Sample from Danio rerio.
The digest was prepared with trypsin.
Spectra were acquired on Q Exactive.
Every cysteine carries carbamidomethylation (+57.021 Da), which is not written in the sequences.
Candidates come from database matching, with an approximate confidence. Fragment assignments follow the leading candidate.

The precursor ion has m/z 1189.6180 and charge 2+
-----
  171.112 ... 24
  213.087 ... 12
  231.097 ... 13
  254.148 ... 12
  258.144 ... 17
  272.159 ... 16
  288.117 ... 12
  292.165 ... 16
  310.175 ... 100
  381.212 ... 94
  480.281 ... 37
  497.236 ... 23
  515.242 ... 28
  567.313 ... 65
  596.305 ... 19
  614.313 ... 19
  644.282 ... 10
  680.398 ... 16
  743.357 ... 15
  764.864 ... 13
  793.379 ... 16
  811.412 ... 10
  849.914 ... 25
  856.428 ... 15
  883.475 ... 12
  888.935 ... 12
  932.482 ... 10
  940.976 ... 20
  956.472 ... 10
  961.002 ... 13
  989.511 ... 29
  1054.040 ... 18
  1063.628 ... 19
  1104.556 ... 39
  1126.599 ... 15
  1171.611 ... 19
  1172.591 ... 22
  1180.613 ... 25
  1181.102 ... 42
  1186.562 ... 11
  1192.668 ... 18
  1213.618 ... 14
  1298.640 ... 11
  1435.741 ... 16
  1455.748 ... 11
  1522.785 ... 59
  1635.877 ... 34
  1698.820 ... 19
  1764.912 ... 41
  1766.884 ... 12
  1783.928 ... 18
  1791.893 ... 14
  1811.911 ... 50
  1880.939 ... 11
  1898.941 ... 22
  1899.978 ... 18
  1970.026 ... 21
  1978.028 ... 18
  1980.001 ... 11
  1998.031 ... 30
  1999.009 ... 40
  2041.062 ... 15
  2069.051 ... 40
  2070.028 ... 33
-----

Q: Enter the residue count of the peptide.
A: 22 residues.

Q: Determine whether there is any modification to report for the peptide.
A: No, none to report.

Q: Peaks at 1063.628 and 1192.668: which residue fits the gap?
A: The interval measures 129.040 and matches glutamate (E), residue mass 129.043.

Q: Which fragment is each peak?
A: 310.175 = y(2); 381.212 = y(3); 480.281 = y(4); 567.313 = y(5); 680.398 = y(6); 1063.628 = y(9); 1192.668 = y(10); 1435.741 = y(12); 1522.785 = y(13); 1635.877 = y(14); 1764.912 = y(15); 932.482 = y(16)++; 961.002 = y(17)++; 1978.028 = y(18); 989.511 = y(18)++; 1054.040 = y(19)++; 1104.556 = y(20)++; 171.112 = b(2); 272.159 = b(3); 515.242 = b(6); 614.313 = b(7); 743.357 = b(8); 856.428 = b(9); 1186.562 = b(12); 793.379 = b(15)++; 1698.820 = b(16); 849.914 = b(16)++; 1811.911 = b(17); 1898.941 = b(18); 1998.031 = b(19); 2069.051 = b(20); 292.165 = y(2)-H2O; 254.148 = b(3)-H2O; 497.236 = b(6)-H2O; 596.305 = b(7)-H2O; 1880.939 = b(18)-H2O; 940.976 = b(18)-H2O++; 1980.001 = b(19)-H2O; 1970.026 = a(19); 2041.062 = a(20); 1180.613 = p-H2O++; 1181.102 = p-NH3++; 213.087 = int TE-H2O; 231.097 = int TE; 258.144 = int SVA; 288.117 = int TEG

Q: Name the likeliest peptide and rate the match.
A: AVTEGGVELSNEERNLLSVAYK [99%]

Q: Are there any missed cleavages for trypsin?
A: 1, located after R14.

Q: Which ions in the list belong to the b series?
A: b2, b3, b6, b7, b8, b9, b12, b15, b16, b17, b18, b19 and b20.

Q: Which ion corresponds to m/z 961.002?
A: That peak, m/z 961.002, is y(17)++: the last 17 residues (GVELSNEERNLLSVAYK), charge 2+.